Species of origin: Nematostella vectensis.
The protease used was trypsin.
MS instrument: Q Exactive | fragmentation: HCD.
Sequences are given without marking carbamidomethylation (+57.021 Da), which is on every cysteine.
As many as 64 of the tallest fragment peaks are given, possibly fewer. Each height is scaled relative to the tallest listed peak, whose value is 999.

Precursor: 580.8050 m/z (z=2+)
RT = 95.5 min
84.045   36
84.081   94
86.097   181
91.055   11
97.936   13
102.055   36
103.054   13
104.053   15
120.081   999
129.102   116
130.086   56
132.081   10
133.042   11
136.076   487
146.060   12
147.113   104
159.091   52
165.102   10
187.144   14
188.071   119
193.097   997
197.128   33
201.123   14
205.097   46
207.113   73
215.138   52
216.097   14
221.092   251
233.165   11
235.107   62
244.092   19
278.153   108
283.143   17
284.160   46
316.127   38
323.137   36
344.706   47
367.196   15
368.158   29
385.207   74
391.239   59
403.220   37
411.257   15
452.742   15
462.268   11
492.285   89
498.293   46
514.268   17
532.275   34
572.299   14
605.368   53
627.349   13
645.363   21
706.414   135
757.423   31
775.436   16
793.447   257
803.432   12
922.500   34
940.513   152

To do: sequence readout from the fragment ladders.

With m/z 580.8050 and charge 2+, the precursor has a neutral mass of 1159.595 Da.

Reading the y ions from the C-terminus, with water plus a proton (19.018) as the start:
y1 147.113: +128.095 = K
y2 278.153: +131.040 = M
y3 391.239: +113.086 = L/I
y4 492.285: +101.046 = T
y5 605.368: +113.083 = L/I
y6 706.414: +101.046 = T
y7 793.447: +87.033 = S
y8 940.513: +147.066 = F
From: last y ion; to: whole peptide (MH+); difference: 220.09 = a gap that could be G + Y

b series, N-terminal residue first, counted from a proton (1.007):
b2 221.092: +220.085 = a gap that could be G + Y
b3 368.158: +147.066 = F

What the steps support is (220.085 Da)FSTLTLMK; they leave the rest open. I and L are not distinguished.

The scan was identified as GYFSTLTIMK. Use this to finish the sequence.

Gap 220.085 -> GY (220.085)
Calculated mass 1159.595 Da; observed 1159.595 Da.

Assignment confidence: confident
Ion assignments:
84.081,Imm-K-NH3
86.097,Imm-L/I
104.053,Imm-M
120.081,Imm-F
129.102,y_1-H2O
130.086,y_1-NH3
136.076,Imm-Y
147.113,y_1
187.144,internal-TL-CO
193.097,a_2
197.128,internal-TL-H2O
207.113,internal-FS-CO
215.138,internal-TL
221.092,b_2
235.107,internal-FS
278.153,y_2
344.706,y_6-H2O++
368.158,b_3
391.239,y_3
403.220,internal-STLT
492.285,y_4
605.368,y_5
706.414,y_6
775.436,y_7-H2O
793.447,y_7
922.500,y_8-H2O
940.513,y_8